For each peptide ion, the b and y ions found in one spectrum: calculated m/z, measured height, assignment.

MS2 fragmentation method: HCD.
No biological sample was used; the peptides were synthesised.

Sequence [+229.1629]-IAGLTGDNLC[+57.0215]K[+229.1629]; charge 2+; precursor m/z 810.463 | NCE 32
343.254 <999> (b1)
376.276 <539> (y1)
414.291 <609> (b2)
471.313 <480> (b3)
536.306 <559> (y2)
584.397 <490> (b4)
649.390 <190> (y3)
685.445 <310> (b5)
742.466 <80> (b6)
763.433 <959> (y4)
857.493 <779> (b7)
878.460 <120> (y5)
935.482 <470> (y6)
971.536 <300> (b8)
1036.529 <539> (y7)
1084.620 <200> (b9)
1149.614 <140> (y8)
1206.635 <519> (y9)
1244.651 <140> (b10)
1277.672 <949> (y10)

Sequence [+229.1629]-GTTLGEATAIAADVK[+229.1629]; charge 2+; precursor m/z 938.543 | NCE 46
287.192 <539> (b1)
376.276 <939> (y1)
388.239 <789> (b2)
475.344 <999> (y2)
489.287 <989> (b3)
590.371 <150> (y3)
602.371 <450> (b4)
659.393 <420> (b5)
661.408 <130> (y4)
732.445 <120> (y5)
788.435 <639> (b6)
845.529 <30> (y6)
859.472 <320> (b7)
960.520 <250> (b8)
1017.614 <20> (y8)
1031.557 <140> (b9)
1144.641 <40> (b10)
1215.678 <10> (b11)

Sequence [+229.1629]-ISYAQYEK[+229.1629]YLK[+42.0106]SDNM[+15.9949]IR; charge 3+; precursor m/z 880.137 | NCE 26
175.119 <20> (y1)
343.254 <40> (b1)
549.281 <50> (y4)
721.408 <20> (b8(2+))
777.929 <10> (y10(2+))
802.940 <20> (b9(2+))
859.482 <999> (b10(2+))
944.535 <10> (b11(2+))
1045.564 <30> (b13(2+))

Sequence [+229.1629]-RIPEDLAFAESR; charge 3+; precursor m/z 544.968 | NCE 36
175.119 <80> (y1)
193.639 <60> (b1(2+))
250.181 <30> (b2(2+))
262.151 <569> (y2)
305.153 <10> (y5(2+))
363.229 <130> (b4(2+))
386.271 <30> (b1)
391.194 <50> (y3)
420.742 <999> (b5(2+))
462.231 <140> (y4)
477.285 <130> (b6(2+))
512.803 <230> (b7(2+))
586.337 <250> (b8(2+))
609.299 <210> (y5)
621.856 <220> (b9(2+))
680.336 <200> (y6)
686.377 <320> (b10(2+))
793.420 <260> (y7)
840.478 <40> (b5)
908.447 <50> (y8)
1024.599 <30> (b7)
1134.543 <20> (y10)

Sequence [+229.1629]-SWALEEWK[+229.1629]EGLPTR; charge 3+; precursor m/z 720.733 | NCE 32
175.119 <719> (y1)
276.167 <20> (y2)
317.202 <420> (b1)
373.219 <410> (y3)
486.303 <70> (y4)
503.282 <210> (b2)
515.316 <120> (y7(2+))
543.325 <779> (y5)
574.319 <330> (b3)
608.356 <999> (y8(2+))
672.367 <240> (y6)
672.877 <649> (y9(2+))
687.403 <290> (b4)
737.399 <160> (y10(2+))
744.916 <360> (b8(2+))
793.941 <190> (y11(2+))
809.438 <699> (b9(2+))
816.445 <340> (b5)
829.459 <290> (y12(2+))
837.948 <470> (b10(2+))
894.490 <849> (b11(2+))
922.499 <330> (y13(2+))
943.017 <20> (b12(2+))
945.488 <300> (b6)
993.540 <390> (b13(2+))
1029.625 <40> (y7)
1215.705 <30> (y8)
1344.747 <30> (y9)
1473.790 <20> (y10)

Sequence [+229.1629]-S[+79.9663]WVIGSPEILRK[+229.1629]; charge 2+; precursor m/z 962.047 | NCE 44
376.276 <999> (y1)
397.169 <210> (b1)
532.377 <110> (y2)
621.393 <60> (y9(2+))
645.461 <90> (y3)
758.545 <240> (y4)
984.640 <290> (y6)
1071.672 <80> (y7)
1128.694 <360> (y8)
1241.778 <320> (y9)
1340.846 <140> (y10)
1526.926 <60> (y11)

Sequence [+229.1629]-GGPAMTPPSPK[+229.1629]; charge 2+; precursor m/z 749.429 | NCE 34
287.192 <140> (b1)
344.213 <230> (b2)
376.276 <90> (y1)
377.737 <110> (y5(2+))
441.266 <30> (b3)
473.328 <749> (y2)
512.303 <280> (b4)
560.361 <160> (y3)
643.344 <470> (b5)
657.413 <220> (y4)
744.391 <759> (b6)
754.466 <999> (y5)
855.514 <140> (y6)
986.554 <30> (y7)
1025.529 <80> (b9)
1154.644 <20> (y9)
1211.666 <10> (y10)

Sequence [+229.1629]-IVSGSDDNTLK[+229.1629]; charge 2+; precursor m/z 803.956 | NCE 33
343.254 <999> (b1)
376.276 <739> (y1)
442.323 <629> (b2)
489.360 <220> (y2)
529.355 <240> (b3)
586.376 <90> (b4)
590.407 <120> (y3)
673.408 <60> (b5)
704.450 <509> (y4)
788.435 <300> (b6)
819.477 <300> (y5)
903.462 <380> (b7)
934.504 <60> (y6)
1017.505 <100> (b8)
1021.536 <50> (y7)
1078.558 <140> (y8)
1118.553 <110> (b9)
1165.590 <360> (y9)
1231.637 <110> (b10)
1264.658 <370> (y10)